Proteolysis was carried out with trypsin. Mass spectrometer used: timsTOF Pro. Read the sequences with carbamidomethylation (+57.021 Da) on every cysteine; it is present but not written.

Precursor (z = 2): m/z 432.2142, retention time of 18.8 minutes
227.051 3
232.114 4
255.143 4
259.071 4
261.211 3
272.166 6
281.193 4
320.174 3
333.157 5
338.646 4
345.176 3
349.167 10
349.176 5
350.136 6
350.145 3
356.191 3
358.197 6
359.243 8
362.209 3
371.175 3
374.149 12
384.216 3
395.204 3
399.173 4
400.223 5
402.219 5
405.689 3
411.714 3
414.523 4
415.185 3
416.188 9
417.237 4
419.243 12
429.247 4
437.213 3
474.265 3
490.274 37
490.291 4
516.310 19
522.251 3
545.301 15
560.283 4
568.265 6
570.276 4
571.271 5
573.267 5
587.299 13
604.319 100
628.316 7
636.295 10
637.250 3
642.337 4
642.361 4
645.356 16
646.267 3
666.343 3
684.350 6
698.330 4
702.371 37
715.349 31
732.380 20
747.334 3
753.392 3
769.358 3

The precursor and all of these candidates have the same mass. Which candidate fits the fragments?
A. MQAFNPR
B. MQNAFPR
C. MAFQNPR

Best fit: B
Number of matched b and y ions: 2 for A, 5 for B and 1 for C.

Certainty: confident
Annotated peaks:
| m/z | ion |
|---|---|
| 232.114 | a2 |
| 255.143 | y2-NH3 |
| 333.157 | internal NAF |
| 374.149 | b3 |
| 402.219 | y3-NH3 |
| 419.243 | y3 |
| 490.274 | y4 |
| 587.299 | y5-NH3 |
| 604.319 | y5 |
| 715.349 | y6-NH3 |
| 732.380 | y6 |